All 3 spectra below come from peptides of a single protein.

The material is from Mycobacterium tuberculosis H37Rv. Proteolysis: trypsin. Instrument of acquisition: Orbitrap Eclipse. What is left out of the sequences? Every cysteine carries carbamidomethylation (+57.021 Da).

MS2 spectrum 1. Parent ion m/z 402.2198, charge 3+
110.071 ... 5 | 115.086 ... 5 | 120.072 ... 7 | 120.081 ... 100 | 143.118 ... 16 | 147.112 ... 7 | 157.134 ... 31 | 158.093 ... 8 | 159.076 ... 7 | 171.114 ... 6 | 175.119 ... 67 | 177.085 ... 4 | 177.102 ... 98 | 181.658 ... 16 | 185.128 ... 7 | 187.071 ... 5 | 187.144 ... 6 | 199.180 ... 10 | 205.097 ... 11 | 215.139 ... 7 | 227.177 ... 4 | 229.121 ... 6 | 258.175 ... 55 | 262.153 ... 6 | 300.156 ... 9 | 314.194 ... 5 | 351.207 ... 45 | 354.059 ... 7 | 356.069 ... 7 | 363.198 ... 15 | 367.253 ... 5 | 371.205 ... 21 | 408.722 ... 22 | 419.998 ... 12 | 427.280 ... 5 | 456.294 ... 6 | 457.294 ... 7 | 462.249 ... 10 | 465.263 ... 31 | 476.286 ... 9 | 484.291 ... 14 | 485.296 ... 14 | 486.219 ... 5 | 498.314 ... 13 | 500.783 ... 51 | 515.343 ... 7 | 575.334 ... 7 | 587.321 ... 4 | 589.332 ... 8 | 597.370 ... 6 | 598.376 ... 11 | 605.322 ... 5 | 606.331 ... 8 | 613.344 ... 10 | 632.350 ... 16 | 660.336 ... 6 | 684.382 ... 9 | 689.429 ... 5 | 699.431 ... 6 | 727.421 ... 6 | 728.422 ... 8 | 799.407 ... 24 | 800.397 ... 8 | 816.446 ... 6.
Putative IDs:
* GFALDADALRR (prob. 99%)
Peak identities: 120.081 is Imm-F | 157.134 is int AL-CO | 158.093 is y1-NH3 | 159.076 is int DA-CO | 175.119 is y1 | 177.102 is a2 | 185.128 is int AL | 187.071 is int DA | 205.097 is b2 | 229.121 is int LD | 258.175 is y4++ | 300.156 is int ALD | 314.194 is y2-NH3 | 351.207 is y6++ | 371.205 is b4-H2O | 408.722 is y7++ | 427.280 is y3-NH3 | 465.263 is y8++ | 498.314 is y4-NH3 | 500.783 is y9++ | 515.343 is y4 | 613.344 is y5-NH3 | 684.382 is y6-NH3 | 799.407 is y7-NH3
Probable second peptide in the scan: VRDLLELTSR [z=3] - 262.153 is y2 | 363.198 is y3 | 476.286 is y4 | 484.291 is b4 | 597.370 is b5

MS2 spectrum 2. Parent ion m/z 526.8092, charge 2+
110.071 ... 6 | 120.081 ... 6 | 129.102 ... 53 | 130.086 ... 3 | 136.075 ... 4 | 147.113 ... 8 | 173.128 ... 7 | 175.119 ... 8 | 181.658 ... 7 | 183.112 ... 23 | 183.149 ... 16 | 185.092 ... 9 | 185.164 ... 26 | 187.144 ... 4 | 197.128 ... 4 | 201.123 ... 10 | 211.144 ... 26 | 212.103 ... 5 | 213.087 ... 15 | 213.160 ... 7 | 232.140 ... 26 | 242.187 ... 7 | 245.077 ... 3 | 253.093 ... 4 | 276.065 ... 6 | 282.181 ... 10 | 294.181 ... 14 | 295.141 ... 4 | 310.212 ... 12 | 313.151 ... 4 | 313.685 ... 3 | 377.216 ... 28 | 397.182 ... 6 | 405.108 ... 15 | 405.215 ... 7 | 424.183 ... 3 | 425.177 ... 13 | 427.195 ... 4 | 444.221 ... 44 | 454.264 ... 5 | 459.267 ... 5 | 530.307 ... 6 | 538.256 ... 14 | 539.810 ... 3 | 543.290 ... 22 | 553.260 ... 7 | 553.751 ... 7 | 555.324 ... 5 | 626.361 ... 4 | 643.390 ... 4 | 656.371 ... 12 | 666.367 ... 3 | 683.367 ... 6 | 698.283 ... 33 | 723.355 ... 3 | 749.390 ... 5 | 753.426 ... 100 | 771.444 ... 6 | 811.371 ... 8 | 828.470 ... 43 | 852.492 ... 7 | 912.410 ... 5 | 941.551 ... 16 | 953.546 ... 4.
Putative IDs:
* VTVPLVPDGR (prob. 99%)
Peak identities: 173.128 is a2 | 175.119 is y1 | 183.112 is b2-H2O | 201.123 is b2 | 232.140 is y2 | 282.181 is b3-H2O | 310.212 is int VPL | 377.216 is y7++ | 427.195 is y4-NH3 | 444.221 is y4 | 543.290 is y5 | 656.371 is y6 | 753.426 is y7 | 852.492 is y8 | 953.546 is y9
Probable second peptide in the scan: LVTADHIGGALAANVR [z=3] - 213.160 is b2 | 459.267 is y4 | 530.307 is y5 | 643.390 is y6 | 771.444 is y8 | 828.470 is y9 | 941.551 is y10

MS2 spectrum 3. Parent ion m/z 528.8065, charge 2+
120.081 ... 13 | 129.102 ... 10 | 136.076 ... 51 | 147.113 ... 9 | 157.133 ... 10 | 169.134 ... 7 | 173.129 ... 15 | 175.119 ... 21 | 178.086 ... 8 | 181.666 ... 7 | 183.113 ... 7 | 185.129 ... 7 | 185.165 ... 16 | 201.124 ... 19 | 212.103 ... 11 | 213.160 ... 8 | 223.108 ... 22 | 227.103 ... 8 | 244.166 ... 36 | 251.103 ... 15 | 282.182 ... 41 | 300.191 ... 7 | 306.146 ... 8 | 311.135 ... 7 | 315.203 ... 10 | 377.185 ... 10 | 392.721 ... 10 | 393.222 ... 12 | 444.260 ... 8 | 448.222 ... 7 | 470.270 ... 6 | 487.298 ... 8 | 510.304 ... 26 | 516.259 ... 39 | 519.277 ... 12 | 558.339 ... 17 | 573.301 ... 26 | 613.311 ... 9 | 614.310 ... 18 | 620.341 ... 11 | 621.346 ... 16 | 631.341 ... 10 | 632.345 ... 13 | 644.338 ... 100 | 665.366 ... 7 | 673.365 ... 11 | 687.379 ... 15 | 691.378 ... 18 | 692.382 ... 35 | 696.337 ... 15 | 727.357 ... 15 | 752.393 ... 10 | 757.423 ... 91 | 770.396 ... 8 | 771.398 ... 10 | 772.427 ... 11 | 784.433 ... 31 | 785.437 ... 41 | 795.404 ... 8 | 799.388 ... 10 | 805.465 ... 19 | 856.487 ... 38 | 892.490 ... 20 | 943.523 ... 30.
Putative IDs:
* LSVLAERPAT (prob. 99%)
Peak identities: 173.129 is a2 | 183.113 is b2-H2O | 201.124 is b2 | 282.182 is b3-H2O | 300.191 is b3 | 444.260 is y4 | 470.270 is int LAER | 573.301 is y5 | 644.338 is y6 | 757.423 is y7 | 856.487 is y8 | 943.523 is y9
Probable second peptide in the scan: RFPDPNAPEAQAIR [z=3] - 175.119 is y1 | 487.298 is y4 | 516.259 is b4 | 558.339 is y5 | 613.311 is b5 | 687.379 is y6 | 727.357 is b6 | 784.433 is y7

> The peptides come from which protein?
Probable N-succinyldiaminopimelate aminotransferase DapC (dapC, P9WPZ5).

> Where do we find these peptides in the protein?
VTVPLVPDGR (134-143), GFALDADALRR (144-154), LSVLAERPAT (388-397).

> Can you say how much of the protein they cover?
8% of the protein: 31 of 397 residues.